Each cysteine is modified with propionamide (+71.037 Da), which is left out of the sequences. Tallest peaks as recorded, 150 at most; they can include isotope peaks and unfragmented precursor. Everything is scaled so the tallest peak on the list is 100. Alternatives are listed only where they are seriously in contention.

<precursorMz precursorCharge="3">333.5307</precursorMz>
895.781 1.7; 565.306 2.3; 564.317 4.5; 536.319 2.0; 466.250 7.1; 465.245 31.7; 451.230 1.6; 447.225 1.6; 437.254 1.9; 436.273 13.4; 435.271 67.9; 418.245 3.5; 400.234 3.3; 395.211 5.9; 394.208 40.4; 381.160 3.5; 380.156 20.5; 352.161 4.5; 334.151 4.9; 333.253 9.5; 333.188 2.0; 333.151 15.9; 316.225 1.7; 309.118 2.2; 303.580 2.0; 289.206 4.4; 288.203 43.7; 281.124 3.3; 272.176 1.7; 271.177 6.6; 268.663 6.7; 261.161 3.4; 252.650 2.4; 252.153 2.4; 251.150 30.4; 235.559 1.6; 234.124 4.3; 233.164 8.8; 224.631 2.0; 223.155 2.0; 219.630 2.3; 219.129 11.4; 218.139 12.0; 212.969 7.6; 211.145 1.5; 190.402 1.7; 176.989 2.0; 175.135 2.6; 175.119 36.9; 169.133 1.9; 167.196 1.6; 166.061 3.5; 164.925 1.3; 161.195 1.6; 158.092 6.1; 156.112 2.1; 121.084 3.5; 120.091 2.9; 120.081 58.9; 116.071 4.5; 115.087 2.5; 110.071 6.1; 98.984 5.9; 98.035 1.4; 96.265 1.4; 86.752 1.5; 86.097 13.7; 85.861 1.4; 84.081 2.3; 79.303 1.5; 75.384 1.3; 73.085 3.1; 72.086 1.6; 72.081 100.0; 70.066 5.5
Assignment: LHE(me)AVFLR
ID confidence: strong
PTMs: methylation on E3 | Share of listed intensity explained: 77% | From protein: N-acyl-aliphatic-L-amino acid amidohydrolase (ACY1, F1MR63) | Position in protein: 396-403 | Neutral mass: 997.570 Da
Identified fragments: 72.081 Imm-V; 435.271 y3; 120.081 Imm-F; 288.203 y2; 394.208 b3; 175.119 y1; 465.245 b4; 251.150 b2; 86.097 Imm-L/I; 436.273 y3 13C; 218.139 y3^2; 233.164 FL-28 internal; 466.250 b4 13C; 271.177 y2-17; 158.092 y1-17; 110.071 Imm-H; 395.211 b3 13C; 334.151 HE(me)A-18 internal; 352.161 HE(me)A internal; 564.317 b5; 289.206 y2 13C; 418.245 y3-17; 121.084 Imm-F 13C; 261.161 FL internal; 281.124 HE(me) internal; 73.085 Imm-V 13C; 252.153 b2 13C; 223.155 a2; 536.319 a5; 451.230 HE(me)AV internal

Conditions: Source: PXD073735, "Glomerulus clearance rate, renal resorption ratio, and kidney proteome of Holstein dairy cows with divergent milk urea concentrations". The sample material stems from Bos taurus. Recorded for this sample: strain: German Holstein; material: kidney cortex and medulla; medium: total mixed ration, 15% crude protein. The enzyme used for digestion was trypsin. The mass spectrometer was Q Exactive HF.